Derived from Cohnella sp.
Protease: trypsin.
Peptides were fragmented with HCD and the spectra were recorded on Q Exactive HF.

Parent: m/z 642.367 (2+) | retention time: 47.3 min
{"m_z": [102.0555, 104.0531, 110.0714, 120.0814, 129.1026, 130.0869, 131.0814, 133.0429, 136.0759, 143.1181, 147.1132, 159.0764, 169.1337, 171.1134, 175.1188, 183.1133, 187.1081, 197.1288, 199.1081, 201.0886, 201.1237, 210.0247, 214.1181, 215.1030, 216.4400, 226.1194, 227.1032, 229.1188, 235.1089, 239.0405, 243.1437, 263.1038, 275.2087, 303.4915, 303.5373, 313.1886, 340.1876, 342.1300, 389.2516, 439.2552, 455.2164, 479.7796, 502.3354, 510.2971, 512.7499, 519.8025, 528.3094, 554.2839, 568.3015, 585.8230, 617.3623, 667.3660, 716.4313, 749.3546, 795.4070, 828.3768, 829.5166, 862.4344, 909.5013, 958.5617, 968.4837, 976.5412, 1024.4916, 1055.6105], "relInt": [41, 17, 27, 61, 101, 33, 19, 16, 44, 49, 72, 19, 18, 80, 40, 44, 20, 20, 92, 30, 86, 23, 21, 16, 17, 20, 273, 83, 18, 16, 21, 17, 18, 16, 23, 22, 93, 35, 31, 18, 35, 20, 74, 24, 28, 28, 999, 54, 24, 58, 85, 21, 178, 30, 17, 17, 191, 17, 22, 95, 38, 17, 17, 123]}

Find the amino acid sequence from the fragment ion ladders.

The 2+ precursor ion, m/z 642.367, has neutral mass 1282.719 Da.

y series | from C-terminus | start H2O + H+ (19.018):
y1 147.1132: +128.0954 = K
y2 275.2087: +128.0955 = K
y3 389.2516: +114.0429 = N
y4 502.3354: +113.0838 = L/I
y5 617.3623: +115.0269 = D
y6 716.4313: +99.0690 = V
y7 829.5166: +113.0853 = L/I
y8 958.5617: +129.0451 = E
y9 1055.6105: +97.0488 = P
From the final y ion to the full peptide (MH+): 228.12 = a gap, perhaps D + L/I, or E + V

Reading the b ions from the N-terminus, with a proton (1.007) as the start:
b2 229.1188: +228.1115 = a gap, perhaps D + L/I, or E + V, or M + P
b4 455.2164: +226.0976 = a gap, perhaps E + P
b5 568.3015: +113.0851 = L/I
b6 667.3660: +99.0645 = V

Together the steps give {228.1115}PELVDLNKK, with each open stretch written as its mass. Each L may be isoleucine.

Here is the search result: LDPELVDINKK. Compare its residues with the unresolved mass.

The gap of 228.1115 is LD, calculated 228.111.
Total: 1282.713 Da calculated, 1282.719 Da from the precursor.

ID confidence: confident, 99%
Explained peaks:
imm(E) 102.06
y1-H2O+ 129.10
y1-NH3+ 130.09
y1+ 147.11
VD-CO internal 187.11
PE-CO internal 199.11
a2+ 201.12
VD internal 215.10
PE internal 227.10
b2+ 229.12
NK internal 243.14
y2+ 275.21
PEL internal 340.19
DPE internal 342.13
y3+ 389.25
PELV internal 439.26
b4+ 455.22
y8++ 479.78
y4+ 502.34
y9++ 528.31
PELVD internal 554.28
b5+ 568.30
y10++ 585.82
y5+ 617.36
b6+ 667.37
y6+ 716.43
y7+ 829.52
y8+ 958.56
y9+ 1055.61